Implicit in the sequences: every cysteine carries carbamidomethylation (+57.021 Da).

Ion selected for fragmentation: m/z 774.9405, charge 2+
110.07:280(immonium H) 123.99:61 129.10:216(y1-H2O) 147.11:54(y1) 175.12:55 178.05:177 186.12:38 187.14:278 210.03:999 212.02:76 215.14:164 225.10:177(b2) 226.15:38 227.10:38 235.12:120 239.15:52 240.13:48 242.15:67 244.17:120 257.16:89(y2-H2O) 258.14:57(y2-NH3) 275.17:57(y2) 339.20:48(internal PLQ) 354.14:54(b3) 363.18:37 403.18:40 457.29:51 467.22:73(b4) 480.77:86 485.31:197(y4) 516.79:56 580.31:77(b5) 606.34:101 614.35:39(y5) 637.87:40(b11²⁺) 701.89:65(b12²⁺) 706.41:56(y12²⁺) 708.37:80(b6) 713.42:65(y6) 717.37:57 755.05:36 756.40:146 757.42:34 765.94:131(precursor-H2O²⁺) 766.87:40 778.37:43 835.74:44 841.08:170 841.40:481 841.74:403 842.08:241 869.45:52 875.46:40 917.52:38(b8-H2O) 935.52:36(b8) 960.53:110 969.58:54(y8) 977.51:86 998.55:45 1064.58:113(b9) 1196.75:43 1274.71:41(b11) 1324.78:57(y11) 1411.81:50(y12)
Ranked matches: {"HSELLQKVEPLQK": "near certain, 99%"}
PTMs: none
Molecular formula: C69H117N19O21
Calculated mass: 1547.8671 Da
Error: -0.4 ppm
Source protein: Small ribosomal subunit protein bS1m (MRPS28, Q9Y2Q9)
Protein's organism: Homo sapiens
Residues the ladder does not order: P10-L11

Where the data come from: Species listed for the study: Homo sapiens and Mus musculus. Protease for the digest: trypsin. The spectra were recorded on Q Exactive.